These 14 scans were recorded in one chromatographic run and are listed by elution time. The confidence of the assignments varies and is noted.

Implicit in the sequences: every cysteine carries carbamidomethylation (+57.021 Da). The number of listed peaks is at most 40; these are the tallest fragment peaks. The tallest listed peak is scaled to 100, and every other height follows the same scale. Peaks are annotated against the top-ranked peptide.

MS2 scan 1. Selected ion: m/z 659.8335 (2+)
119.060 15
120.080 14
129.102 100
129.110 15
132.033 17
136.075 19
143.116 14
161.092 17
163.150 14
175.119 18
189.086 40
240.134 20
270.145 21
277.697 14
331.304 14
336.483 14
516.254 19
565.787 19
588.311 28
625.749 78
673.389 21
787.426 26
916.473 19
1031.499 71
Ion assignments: 1031.50 (y10); 189.09 (b2); 588.31 (y6); 787.43 (y8); 270.15 (b3-H2O); 516.25 (y10 2+); 916.47 (y9); 565.79 (y11 2+); 175.12 (y1); 161.09 (a2)
What it could be:
1. STVDEKAEAAAAR (90%)
Modifications: none | Share of listed intensity explained: 43% | Cleavages seen: 6 of 12 | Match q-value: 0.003 | From protein: ATP synthase subunit b (PHATR_43841, B5Y4I1) | Measured neutral mass: 1317.652 Da

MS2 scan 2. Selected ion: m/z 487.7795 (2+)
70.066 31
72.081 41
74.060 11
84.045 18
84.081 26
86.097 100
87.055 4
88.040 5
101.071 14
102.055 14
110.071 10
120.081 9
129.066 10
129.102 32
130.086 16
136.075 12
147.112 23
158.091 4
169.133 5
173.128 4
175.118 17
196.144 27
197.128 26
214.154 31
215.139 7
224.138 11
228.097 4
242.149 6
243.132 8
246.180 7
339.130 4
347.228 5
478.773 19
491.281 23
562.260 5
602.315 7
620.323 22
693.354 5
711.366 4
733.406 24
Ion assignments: 86.10 (L/I immonium); 72.08 (V immonium); 129.10 (y1-H2O); 214.15 (a2); 84.08 (K-NH3 immonium); 733.41 (y7); 147.11 (y1); 491.28 (y5); 620.32 (y6); 478.77 (precursor-H2O 2+); 84.05 (E-H2O immonium); 130.09 (y1-NH3); 101.07 (a1); 102.06 (E immonium); 74.06 (T immonium); 224.14 (b2-H2O); 243.13 (internal LE); 215.14 (internal LE-CO); 246.18 (y2); 602.32 (y6-H2O); 242.15 (b2); 347.23 (y3); 711.37 (b7-H2O)
What it could be:
1. QILEGSTVK (99%)
Modifications: none | Share of listed intensity explained: 72% | Cleavages seen: 6 of 8 | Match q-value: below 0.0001 | From protein: ATP synthase subunit alpha, chloroplastic (atpA, A0T0F1) | Measured neutral mass: 973.544 Da

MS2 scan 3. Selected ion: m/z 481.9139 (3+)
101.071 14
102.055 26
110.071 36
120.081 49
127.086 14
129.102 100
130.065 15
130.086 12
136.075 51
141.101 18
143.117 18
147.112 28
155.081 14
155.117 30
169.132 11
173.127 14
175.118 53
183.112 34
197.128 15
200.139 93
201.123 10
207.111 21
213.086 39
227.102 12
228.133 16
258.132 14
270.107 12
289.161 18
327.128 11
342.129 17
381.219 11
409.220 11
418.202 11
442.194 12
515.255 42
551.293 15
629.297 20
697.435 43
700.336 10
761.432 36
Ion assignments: 129.10 (y1-H2O); 200.14 (a2); 697.44 (y6-CH4SO); 761.43 (y6); 147.11 (y1); 102.06 (E immonium); 342.13 (internal PDE); 228.13 (b2); 551.29 (y4); 270.11 (internal GPD); 130.09 (y1-NH3); 327.13 (internal GGPD); 381.22 (y6 2+)
What it could be:
1. NLGGPDEPLTM(ox)RK (90%)
Modifications: oxidation on M11 | Share of listed intensity explained: 41% | Cleavages seen: 4 of 12 | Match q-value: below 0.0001 | From protein: Divinyl chlorophyllide a 8-vinyl-reductase, chloroplastic (PHATRDRAFT_30690, B7GC47) | Measured neutral mass: 1442.720 Da

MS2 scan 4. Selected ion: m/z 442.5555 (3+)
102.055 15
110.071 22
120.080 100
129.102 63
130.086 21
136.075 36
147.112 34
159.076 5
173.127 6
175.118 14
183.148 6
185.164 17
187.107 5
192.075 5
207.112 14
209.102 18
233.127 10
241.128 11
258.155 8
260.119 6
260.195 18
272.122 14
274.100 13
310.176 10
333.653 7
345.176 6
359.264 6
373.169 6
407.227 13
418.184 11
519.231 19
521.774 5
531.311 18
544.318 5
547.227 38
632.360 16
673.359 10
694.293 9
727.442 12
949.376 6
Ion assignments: 120.08 (F immonium); 129.10 (y1-H2O); 547.23 (b4); 147.11 (y1); 130.09 (y1-NH3); 519.23 (a4); 260.20 (y2); 531.31 (y5); 632.36 (y6); 102.06 (E immonium); 272.12 (internal GDV); 274.10 (internal TGD); 241.13 (b2-NH3); 418.18 (b3); 694.29 (b5); 258.16 (b2); 373.17 (internal TGDV); 359.26 (y3); 949.38 (b8-H2O); 159.08 (internal TG)
What it could be:
1. TRCEFTGDVLK (99%)
Modifications: only the fixed ones | Share of listed intensity explained: 66% | Cleavages seen: 8 of 10 | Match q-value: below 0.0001 | From protein: Vacuolar proton pump subunit B (PHATRDRAFT_24978, B7FQQ8) | Measured neutral mass: 1324.645 Da

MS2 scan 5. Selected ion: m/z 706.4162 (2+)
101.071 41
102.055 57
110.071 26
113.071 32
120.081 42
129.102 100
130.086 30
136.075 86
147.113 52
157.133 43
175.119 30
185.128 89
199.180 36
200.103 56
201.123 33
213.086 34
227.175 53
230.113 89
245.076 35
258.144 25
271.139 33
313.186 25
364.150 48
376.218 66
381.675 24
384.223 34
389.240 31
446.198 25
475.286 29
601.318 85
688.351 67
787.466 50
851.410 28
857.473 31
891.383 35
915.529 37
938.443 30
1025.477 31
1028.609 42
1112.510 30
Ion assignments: 129.10 (y1-H2O); 227.18 (b2); 147.11 (y1); 101.07 (Q immonium); 199.18 (a2); 857.47 (y8); 130.09 (y1-NH3); 475.29 (y4)
What it could be:
1. ILVAASPSPTQLSK (80%)
Measured neutral mass: 1410.818 Da

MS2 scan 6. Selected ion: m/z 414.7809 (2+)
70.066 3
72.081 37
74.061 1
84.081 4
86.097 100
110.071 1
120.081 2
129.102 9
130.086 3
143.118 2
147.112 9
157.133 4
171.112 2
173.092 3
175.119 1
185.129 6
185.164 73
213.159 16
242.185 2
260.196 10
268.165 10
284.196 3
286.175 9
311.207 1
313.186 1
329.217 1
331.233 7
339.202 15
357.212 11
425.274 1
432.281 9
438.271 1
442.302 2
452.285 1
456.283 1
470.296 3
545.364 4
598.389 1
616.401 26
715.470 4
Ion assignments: 86.10 (L/I immonium); 185.16 (a2); 72.08 (V immonium); 616.40 (y6); 213.16 (b2); 357.21 (internal ALTA); 268.17 (internal ALT-H2O); 260.20 (y2); 286.18 (internal ALT); 147.11 (y1); 129.10 (y1-H2O); 432.28 (y4); 331.23 (y3); 185.13 (internal AL); 545.36 (y5); 715.47 (y7); 157.13 (internal AL-CO); 84.08 (K-NH3 immonium); 173.09 (internal TA); 130.09 (y1-NH3); 284.20 (b3); 143.12 (internal VA-CO); 242.19 (y2-H2O); 171.11 (internal VA); 598.39 (y6-H2O); 74.06 (T immonium)
What it could be:
1. LVALTALK (99%)
Modifications: none | Share of listed intensity explained: 91% | Cleavages seen: 7 of 7 | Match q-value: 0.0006 | From protein: Importin N-terminal domain-containing protein (PHATRDRAFT_29967, B7G8T5) | Measured neutral mass: 827.547 Da

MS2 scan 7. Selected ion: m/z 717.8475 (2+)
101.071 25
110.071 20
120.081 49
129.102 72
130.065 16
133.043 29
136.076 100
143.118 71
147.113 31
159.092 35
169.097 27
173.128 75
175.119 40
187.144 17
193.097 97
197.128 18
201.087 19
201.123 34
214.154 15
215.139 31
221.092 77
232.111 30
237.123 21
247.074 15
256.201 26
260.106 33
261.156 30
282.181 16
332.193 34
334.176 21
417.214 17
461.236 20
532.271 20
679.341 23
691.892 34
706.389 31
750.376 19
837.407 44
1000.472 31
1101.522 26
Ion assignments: 136.08 (Y immonium); 193.10 (a2); 221.09 (b2); 129.10 (y1-H2O); 120.08 (F immonium); 837.41 (y8); 332.19 (y3); 1000.47 (y9); 147.11 (y1); 215.14 (internal LT); 261.16 (y2); 1101.52 (y10); 679.34 (y6); 334.18 (b3); 532.27 (y5); 461.24 (y4); 750.38 (y7); 201.09 (internal AE); 197.13 (internal LT-H2O); 187.14 (internal LT-CO); 417.21 (b4-H2O)
What it could be:
1. GYLTYSAFAEANK (99%)
Modifications: none | Share of listed intensity explained: 57% | Cleavages seen: 11 of 12 | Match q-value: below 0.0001 | From protein: Uncharacterized protein (PHATRDRAFT_31834, B7FPH1) | Measured neutral mass: 1433.680 Da

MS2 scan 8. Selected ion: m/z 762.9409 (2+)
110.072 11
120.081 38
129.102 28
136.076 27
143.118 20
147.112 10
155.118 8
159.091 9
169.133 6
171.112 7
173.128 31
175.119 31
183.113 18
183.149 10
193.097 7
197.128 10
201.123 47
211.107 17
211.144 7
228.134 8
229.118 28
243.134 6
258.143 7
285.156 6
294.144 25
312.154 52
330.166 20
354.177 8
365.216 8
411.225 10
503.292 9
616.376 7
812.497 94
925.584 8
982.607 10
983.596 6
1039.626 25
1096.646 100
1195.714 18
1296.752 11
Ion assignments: 1096.65 (y11); 812.50 (y7); 312.15 (b3-H2O); 201.12 (a2); 175.12 (y1); 229.12 (b2); 1039.63 (y10); 330.17 (b3); 143.12 (internal GL-CO); 1195.71 (y12); 211.11 (b2-H2O); 1296.75 (y13); 197.13 (internal PV); 982.61 (y9); 183.15 (internal LP-CO); 411.23 (b4-H2O); 503.29 (y4); 228.13 (internal IN); 925.58 (y8); 616.38 (y5); 211.14 (internal LP); 171.11 (internal GL); 258.14 (internal TVG); 285.16 (internal GGGL); 169.13 (internal PV-CO)
What it could be:
1. EVTVGGGLPVINTLR (99%)
Modifications: none | Share of listed intensity explained: 70% | Cleavages seen: 10 of 14 | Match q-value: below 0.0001 | From protein: Bifunctional aspartokinase (PHATRDRAFT_22113, B7G5P2) | Measured neutral mass: 1523.867 Da

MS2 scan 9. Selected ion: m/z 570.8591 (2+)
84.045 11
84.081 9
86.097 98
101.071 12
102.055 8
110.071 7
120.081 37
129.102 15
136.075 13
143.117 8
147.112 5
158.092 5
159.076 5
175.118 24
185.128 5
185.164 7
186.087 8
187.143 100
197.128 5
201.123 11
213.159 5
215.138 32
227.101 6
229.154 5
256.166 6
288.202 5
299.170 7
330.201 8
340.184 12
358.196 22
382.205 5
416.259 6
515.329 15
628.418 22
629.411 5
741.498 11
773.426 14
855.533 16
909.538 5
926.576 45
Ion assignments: 187.14 (a2); 86.10 (L/I immonium); 926.58 (y8); 215.14 (b2); 175.12 (y1); 628.42 (y5); 855.53 (y7); 515.33 (y4); 101.07 (Q immonium); 84.05 (Q-NH3 immonium); 741.50 (y6); 186.09 (internal AN); 185.16 (internal LV-CO); 299.17 (internal IAN); 416.26 (y3); 185.13 (internal IA); 213.16 (internal LV); 288.20 (y2); 158.09 (y1-NH3); 382.21 (b4-H2O); 197.13 (b2-H2O)
What it could be:
1. TIANLLVQLR (99%)
Modifications: none | Share of listed intensity explained: 69% | Cleavages seen: 8 of 9 | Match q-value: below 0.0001 | From protein: Kinase (PTTT1_LOCUS51532, A0A8J9X8E0) | Measured neutral mass: 1139.704 Da

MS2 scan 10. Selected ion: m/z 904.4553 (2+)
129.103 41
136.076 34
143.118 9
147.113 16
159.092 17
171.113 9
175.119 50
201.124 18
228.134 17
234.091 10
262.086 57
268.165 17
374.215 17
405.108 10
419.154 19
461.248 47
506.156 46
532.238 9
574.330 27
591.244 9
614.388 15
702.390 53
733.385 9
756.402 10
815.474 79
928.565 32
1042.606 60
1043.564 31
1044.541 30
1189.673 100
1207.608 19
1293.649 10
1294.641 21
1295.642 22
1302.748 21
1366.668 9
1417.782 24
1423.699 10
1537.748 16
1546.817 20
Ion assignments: 1189.67 (y10); 815.47 (y7); 1042.61 (y9); 262.09 (b2); 702.39 (y6); 175.12 (y1); 461.25 (y4); 506.16 (b4); 928.57 (y8); 574.33 (y5); 1417.78 (y12); 1302.75 (y11); 1546.82 (y13); 201.12 (internal IS); 374.22 (y3); 228.13 (internal NI); 234.09 (a2); 405.11 (internal CED)
What it could be:
1. TCEDIFNILQISQAR (99%)
Modifications: only the fixed ones | Share of listed intensity explained: 64% | Cleavages seen: 12 of 14 | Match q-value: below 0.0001 | From protein: eIF3a PCI domain-containing protein (PTTT1_LOCUS14259, A0A8J9S3E1) | Measured neutral mass: 1806.896 Da

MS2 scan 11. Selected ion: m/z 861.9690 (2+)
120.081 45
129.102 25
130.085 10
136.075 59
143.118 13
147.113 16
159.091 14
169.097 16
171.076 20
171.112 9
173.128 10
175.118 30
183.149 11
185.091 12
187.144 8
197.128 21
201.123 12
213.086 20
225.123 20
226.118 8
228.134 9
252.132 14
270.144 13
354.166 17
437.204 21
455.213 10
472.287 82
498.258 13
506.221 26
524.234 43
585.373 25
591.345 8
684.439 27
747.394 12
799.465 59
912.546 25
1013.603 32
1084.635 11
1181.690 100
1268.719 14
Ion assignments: 1181.69 (y11); 472.29 (y4); 799.47 (y7); 524.23 (b5-H2O); 1013.60 (y9); 175.12 (y1); 684.44 (y6); 585.37 (y5); 912.55 (y8); 437.20 (b4-H2O); 197.13 (a2); 225.12 (b2); 354.17 (b3); 169.10 (internal PA); 252.13 (internal PAT-H2O); 1268.72 (y12); 498.26 (internal PATID); 270.14 (internal PAT); 185.09 (internal SP); 201.12 (internal SI); 1084.64 (y10); 173.13 (internal SI-CO); 455.21 (b4); 591.35 (y11 2+)
What it could be:
1. (pyro)-QLETSPATIDVLPSIR (99%)
Modifications: cyclisation to pyroglutamate on the N-terminus | Share of listed intensity explained: 68% | Cleavages seen: 12 of 15 | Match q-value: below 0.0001 | From protein: FMN hydroxy acid dehydrogenase domain-containing protein (PTTT1_LOCUS47036, A0A8J9SF58) | Measured neutral mass: 1721.923 Da

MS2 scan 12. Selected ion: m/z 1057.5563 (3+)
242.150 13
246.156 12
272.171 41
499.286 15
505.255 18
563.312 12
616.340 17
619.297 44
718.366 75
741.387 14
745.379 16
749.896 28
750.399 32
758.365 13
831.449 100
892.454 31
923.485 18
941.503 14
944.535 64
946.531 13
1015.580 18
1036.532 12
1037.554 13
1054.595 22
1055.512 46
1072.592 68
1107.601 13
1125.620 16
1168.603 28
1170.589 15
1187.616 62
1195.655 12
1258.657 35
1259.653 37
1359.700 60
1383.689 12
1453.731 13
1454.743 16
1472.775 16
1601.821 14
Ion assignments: 831.45 (y7); 718.37 (y6); 1072.59 (y10); 944.54 (y8); 1187.62 (y11); 1359.70 (y13); 619.30 (y5); 1259.65 (y12 13C); 1258.66 (y12); 1054.60 (b11); 1015.58 (y9); 505.26 (y4); 923.49 (b10-H2O); 1125.62 (b12); 1472.78 (y14); 499.29 (b6); 1170.59 (y11-NH3); 941.50 (b10); 1601.82 (y15); 741.39 (b8); 242.15 (b3); 1107.60 (b12-H2O); 1037.55 (b11-NH3); 246.16 (y2)
What it could be:
1. VAAGSIQNSLLASSQAAEITADGAIIVNCVAR (99%)
Modifications: only the fixed ones | Share of listed intensity explained: 69% | Cleavages seen: 19 of 31 | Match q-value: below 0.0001 | From protein: Uncharacterized protein (PTTT1_LOCUS44190, A0A8J9XB89) | Measured neutral mass: 3169.647 Da

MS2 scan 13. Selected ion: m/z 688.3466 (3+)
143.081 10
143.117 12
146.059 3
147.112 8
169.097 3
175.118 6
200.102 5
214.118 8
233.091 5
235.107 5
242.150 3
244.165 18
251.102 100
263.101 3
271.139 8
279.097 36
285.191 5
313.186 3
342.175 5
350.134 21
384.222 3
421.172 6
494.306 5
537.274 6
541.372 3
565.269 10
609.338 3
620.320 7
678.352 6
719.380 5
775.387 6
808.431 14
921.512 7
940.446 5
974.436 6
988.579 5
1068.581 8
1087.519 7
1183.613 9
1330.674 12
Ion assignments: 251.10 (a2); 279.10 (b2); 350.13 (b3); 244.17 (y2); 808.43 (y7); 1330.67 (y11); 143.08 (internal AA); 1183.61 (y10); 147.11 (y1); 1068.58 (y9); 271.14 (internal AAAG); 214.12 (internal AAA); 921.51 (y8); 421.17 (b4); 719.38 (y6-H2O); 235.11 (internal YA); 494.31 (y4); 200.10 (internal AQ); 313.19 (internal LAQ); 609.34 (y5); 263.10 (internal FD); 242.15 (internal AGI)
What it could be:
1. DYAAAAGIFDFLAQDHLPK (99%)
Modifications: none | Share of listed intensity explained: 75% | Cleavages seen: 12 of 18 | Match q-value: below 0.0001 | From protein: BRO1 domain-containing protein (PHATRDRAFT_43243, B7FR41) | Measured neutral mass: 2062.018 Da

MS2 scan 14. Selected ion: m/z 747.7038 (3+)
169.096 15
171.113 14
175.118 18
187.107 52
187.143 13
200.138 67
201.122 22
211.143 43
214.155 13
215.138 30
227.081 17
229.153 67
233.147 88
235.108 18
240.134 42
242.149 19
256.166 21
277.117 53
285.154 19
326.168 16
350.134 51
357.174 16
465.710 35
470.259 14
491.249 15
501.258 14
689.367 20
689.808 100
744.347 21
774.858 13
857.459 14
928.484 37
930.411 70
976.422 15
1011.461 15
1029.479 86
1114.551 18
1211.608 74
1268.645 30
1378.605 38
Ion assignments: 689.81 (b13 2+); 233.15 (y2); 1029.48 (b10); 930.41 (b9); 277.12 (internal FE); 187.11 (b2); 350.13 (internal YAD); 240.13 (b3-H2O); 1378.61 (b13); 465.71 (b9 2+); 215.14 (y2-H2O); 256.17 (internal AAL); 242.15 (internal VAA); 235.11 (internal YA); 357.17 (internal ADVA); 169.10 (b2-H2O); 1011.46 (b10-H2O); 491.25 (y4-H2O); 171.11 (internal VA); 774.86 (b15 2+)
What it could be:
1. VSADKGQEDVYADVAALFETL (90%)
Modifications: none | Share of listed intensity explained: 59% | Cleavages seen: 6 of 20 | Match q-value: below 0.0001 | From protein: UMP-CMP kinase (PTTT1_LOCUS30434, A0A8J9SBY4) | Measured neutral mass: 2240.090 Da

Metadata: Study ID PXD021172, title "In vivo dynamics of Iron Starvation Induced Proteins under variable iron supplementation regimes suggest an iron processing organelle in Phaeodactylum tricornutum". Sample source (organism): Phaeodactylum tricornutum. Experimental condition: material: cells. Enzyme used for proteolysis: trypsin. MS/MS acquired on Q Exactive Plus.